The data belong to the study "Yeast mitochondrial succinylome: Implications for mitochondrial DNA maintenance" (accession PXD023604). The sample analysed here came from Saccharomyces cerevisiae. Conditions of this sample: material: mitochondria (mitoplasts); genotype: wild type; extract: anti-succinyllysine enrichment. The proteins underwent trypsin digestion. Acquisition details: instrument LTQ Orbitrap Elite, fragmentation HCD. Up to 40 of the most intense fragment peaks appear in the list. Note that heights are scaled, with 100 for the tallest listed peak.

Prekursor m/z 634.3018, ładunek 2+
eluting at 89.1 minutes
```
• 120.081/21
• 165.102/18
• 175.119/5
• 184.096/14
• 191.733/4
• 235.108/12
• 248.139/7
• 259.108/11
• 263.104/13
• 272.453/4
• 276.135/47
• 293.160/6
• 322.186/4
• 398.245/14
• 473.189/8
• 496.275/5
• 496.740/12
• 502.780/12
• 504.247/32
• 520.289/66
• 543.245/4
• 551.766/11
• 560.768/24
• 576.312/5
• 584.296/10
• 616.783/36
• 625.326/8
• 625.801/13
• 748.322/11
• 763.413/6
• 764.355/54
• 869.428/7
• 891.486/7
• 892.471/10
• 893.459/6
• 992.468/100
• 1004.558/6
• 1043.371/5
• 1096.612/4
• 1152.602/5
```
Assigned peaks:
* 120.081 = immonium F
* 175.119 = y1
* 248.139 = a2
* 259.108 = b2-NH3
* 276.135 = b2
* 322.186 = y2
* 473.189 = internal-K(succ)ED
* 496.740 = y7++
* 504.247 = b3
* 520.289 = y4
* 551.766 = y8-H2O++
* 560.768 = y8++
* 748.322 = b5
* 764.355 = y6
* 992.468 = y7
Sequence: FQK(succ)EDPTFR, probability 0.99
Molecular formula: C57H82N14O19
Calculated monoisotopic mass: 1266.5881 Da
Explained intensity: 64%
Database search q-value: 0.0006
Protein: Elongation factor G, mitochondrial (MEF1, P25039)
Location: 493-501
Species: Saccharomyces cerevisiae
Measured neutral mass: 1266.589 Da
Order not shown by the fragments: E4-D5, P6-T7